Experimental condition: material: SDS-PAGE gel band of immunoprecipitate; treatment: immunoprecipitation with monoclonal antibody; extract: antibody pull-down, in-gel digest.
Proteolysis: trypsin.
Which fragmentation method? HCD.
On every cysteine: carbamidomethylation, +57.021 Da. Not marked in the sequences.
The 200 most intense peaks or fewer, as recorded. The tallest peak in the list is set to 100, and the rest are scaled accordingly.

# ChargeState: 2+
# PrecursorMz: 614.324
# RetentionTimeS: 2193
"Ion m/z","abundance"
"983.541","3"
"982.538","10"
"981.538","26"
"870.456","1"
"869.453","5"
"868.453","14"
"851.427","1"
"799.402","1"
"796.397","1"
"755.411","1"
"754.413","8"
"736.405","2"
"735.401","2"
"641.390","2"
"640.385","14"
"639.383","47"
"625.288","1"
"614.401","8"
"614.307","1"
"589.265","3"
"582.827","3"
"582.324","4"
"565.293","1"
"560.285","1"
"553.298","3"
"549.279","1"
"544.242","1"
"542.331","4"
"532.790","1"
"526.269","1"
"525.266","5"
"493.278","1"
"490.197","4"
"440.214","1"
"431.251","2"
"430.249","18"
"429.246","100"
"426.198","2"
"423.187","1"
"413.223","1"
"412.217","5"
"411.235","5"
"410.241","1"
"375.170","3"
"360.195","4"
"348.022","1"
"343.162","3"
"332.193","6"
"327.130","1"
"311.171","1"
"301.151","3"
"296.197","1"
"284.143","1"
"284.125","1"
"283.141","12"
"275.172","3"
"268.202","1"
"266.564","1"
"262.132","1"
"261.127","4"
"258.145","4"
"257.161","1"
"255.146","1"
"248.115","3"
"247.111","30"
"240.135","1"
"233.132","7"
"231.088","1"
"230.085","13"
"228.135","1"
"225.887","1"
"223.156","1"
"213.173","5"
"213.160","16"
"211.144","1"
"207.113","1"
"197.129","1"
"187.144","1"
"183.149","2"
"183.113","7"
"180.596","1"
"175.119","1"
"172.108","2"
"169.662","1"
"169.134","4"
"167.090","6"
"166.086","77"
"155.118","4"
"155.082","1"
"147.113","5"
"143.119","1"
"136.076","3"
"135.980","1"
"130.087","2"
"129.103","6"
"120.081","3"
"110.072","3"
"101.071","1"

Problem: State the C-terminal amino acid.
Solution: Lysine, K.

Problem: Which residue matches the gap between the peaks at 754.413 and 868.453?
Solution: Gap of 114.040 observed, consistent with residue mass 114.043 for asparagine (N).

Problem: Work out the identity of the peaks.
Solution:
429.246  y4
639.383  y6
247.111  b2
981.538  y9
430.249  y4 isotope
868.453  y8
640.385  y6 isotope
283.141  int(PGQ)
982.538  y9 isotope
754.413  y7
233.132  int(M(ox)L-CO)
183.113  b2-CH4SO
332.193  y3
129.103  y1-H2O
869.453  y8 isotope
147.113  y1
411.235  y4-H2O
525.266  b5-CH4SO
412.217  y4-NH3
360.195  b3
582.324  p-CH4SO++
490.197  int(M(ox)LND)
261.127  int(M(ox)L)
542.331  y5
258.145  y2-NH3
275.172  y2
582.827  p-CH4SO++ isotope
343.162  int(LND)
589.265  b5
983.541  y9 2nd isotope
375.170  int(M(ox)LN)
248.115  b2 isotope
183.149  int(PL-CO)
431.251  y4 2nd isotope
735.401  b7-CH4SO
641.390  y6 2nd isotope
130.087  y1-NH3
736.405  b7-CH4SO isotope
257.161  y2-H2O
755.411  y7 isotope
228.135  int(LN)
211.144  int(PL)
851.427  y8-NH3
493.278  int(PLPGQ)
870.456  y8 2nd isotope
440.214  int(LNDP)
101.071  immonium Q
296.197  b3-CH4SO
413.223  y4-NH3 isotope
526.269  b5-CH4SO isotope
155.082  int(PG)
327.130  int(NDP)
799.402  b7
284.143  int(PGQ) isotope
262.132  int(M(ox)L) isotope
410.241  b4-CH4SO

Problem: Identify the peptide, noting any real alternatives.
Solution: VM(ox)LNDPLPGQK
Conf.: 0.99

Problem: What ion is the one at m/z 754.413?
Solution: m/z 754.413 is y7: the last 7 residues (DPLPGQK), charge 1+.

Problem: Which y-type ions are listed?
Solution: y1, y2, y3, y4, y5, y6, y7, y8 and y9.

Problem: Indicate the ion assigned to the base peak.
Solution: At m/z 429.246 the ion is y4, which denotes the last 4 residues (PGQK), charge 1+.

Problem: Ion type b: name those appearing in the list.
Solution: b2, b3, b5 and b7.